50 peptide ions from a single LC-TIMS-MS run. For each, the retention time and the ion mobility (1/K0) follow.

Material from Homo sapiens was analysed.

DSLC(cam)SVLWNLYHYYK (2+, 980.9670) RT 89.1 min; 1/K0 = 1.249
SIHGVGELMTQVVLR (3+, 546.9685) RT 70.4 min; 1/K0 = 0.803
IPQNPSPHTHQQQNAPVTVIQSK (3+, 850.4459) RT 22.2 min; 1/K0 = 0.955
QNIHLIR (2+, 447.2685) RT 13.4 min; 1/K0 = 0.813
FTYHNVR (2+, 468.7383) RT 9.0 min; 1/K0 = 0.834
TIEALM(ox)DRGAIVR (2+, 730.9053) RT 54.2 min; 1/K0 = 1.027
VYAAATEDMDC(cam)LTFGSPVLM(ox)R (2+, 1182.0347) RT 77.7 min; 1/K0 = 1.259
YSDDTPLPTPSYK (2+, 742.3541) RT 42.9 min; 1/K0 = 0.981
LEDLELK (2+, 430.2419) RT 32.4 min; 1/K0 = 0.781
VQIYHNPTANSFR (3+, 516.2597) RT 28.9 min; 1/K0 = 0.783
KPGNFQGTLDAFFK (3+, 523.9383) RT 70.3 min; 1/K0 = 0.766
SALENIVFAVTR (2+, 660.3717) RT 82.5 min; 1/K0 = 0.954
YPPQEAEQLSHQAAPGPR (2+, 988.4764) RT 30.9 min; 1/K0 = 1.227
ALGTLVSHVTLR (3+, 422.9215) RT 48.2 min; 1/K0 = 0.784
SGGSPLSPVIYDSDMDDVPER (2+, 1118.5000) RT 69.4 min; 1/K0 = 1.207
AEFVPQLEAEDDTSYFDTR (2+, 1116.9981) RT 75.2 min; 1/K0 = 1.286
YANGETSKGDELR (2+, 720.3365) RT 7.6 min; 1/K0 = 1.019
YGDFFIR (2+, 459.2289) RT 54.2 min; 1/K0 = 0.788
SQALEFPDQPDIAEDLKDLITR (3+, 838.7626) RT 89.8 min; 1/K0 = 0.978
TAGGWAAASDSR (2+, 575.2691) RT 14.2 min; 1/K0 = 0.891
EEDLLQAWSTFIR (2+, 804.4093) RT 91.6 min; 1/K0 = 1.048
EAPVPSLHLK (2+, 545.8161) RT 33.7 min; 1/K0 = 0.895
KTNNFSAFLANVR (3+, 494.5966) RT 56.7 min; 1/K0 = 0.808
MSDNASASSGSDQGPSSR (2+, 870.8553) RT 7.1 min; 1/K0 = 1.033
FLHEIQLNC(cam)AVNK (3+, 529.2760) RT 43.7 min; 1/K0 = 0.792
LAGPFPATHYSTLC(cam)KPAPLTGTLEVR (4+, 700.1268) RT 66.9 min; 1/K0 = 0.974
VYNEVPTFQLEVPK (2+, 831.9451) RT 73.1 min; 1/K0 = 1.058
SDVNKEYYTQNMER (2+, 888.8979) RT 19.3 min; 1/K0 = 1.064
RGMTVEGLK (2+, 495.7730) RT 13.8 min; 1/K0 = 0.826
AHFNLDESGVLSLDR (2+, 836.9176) RT 64.2 min; 1/K0 = 1.074
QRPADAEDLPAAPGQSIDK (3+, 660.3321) RT 32.2 min; 1/K0 = 0.855
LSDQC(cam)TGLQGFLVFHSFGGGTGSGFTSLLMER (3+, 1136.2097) RT 90.7 min; 1/K0 = 1.128
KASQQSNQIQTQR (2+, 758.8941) RT 4.2 min; 1/K0 = 1.013
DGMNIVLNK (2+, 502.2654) RT 41.1 min; 1/K0 = 0.839
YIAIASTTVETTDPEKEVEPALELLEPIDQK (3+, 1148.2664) RT 87.5 min; 1/K0 = 1.137
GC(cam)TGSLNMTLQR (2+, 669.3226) RT 34.5 min; 1/K0 = 0.953
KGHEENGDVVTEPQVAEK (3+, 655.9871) RT 12.6 min; 1/K0 = 0.843
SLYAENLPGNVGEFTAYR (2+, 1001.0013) RT 73.5 min; 1/K0 = 1.146
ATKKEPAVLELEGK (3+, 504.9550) RT 19.3 min; 1/K0 = 0.771
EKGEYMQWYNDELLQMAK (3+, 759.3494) RT 76.4 min; 1/K0 = 0.901
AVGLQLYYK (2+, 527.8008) RT 50.2 min; 1/K0 = 0.877
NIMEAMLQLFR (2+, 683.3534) RT 95.1 min; 1/K0 = 0.992
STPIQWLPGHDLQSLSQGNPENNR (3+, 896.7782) RT 70.8 min; 1/K0 = 0.965
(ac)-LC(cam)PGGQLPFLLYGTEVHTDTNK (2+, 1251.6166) RT 85.6 min; 1/K0 = 1.459
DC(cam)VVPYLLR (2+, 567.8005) RT 69.7 min; 1/K0 = 0.868
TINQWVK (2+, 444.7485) RT 25.2 min; 1/K0 = 0.784
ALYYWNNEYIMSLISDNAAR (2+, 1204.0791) RT 90.5 min; 1/K0 = 1.285
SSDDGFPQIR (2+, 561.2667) RT 35.9 min; 1/K0 = 0.869
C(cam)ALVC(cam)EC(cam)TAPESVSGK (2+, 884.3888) RT 33.1 min; 1/K0 = 1.070
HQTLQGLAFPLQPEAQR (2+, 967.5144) RT 63.3 min; 1/K0 = 1.163